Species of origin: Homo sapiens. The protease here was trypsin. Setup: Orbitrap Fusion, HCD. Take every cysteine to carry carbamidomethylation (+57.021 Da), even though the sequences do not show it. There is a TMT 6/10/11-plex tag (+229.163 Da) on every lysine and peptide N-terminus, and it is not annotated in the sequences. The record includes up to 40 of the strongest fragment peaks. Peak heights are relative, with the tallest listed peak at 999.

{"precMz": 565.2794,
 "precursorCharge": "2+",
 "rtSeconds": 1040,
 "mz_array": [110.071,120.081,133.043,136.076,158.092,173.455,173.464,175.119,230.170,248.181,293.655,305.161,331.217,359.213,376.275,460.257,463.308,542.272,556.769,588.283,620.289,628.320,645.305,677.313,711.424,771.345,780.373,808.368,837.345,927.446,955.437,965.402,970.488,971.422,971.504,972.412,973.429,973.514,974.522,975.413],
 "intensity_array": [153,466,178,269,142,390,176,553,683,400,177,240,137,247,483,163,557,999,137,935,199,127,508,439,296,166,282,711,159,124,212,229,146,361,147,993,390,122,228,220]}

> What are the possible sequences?
1. ENDGYFR, probability 98%

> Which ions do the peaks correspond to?
  175.119 y1
  542.272 y4
  771.345 y6
  359.213 b1
  588.283 b3
  645.305 b4
  808.368 b5
  955.437 b6
  158.092 y1-NH3
  305.161 y2-NH3
  331.217 a1
  780.373 a5
  927.446 a6
  556.769 p-NH3++
  120.081 imm(F)
  136.076 imm(Y)
  230.170 cleaved tag

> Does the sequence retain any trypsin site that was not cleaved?
Missed sites: 0.

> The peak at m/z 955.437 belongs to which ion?
The signal at m/z 955.437 corresponds to b6, namely the first 6 residues (ENDGYF), charge 1+.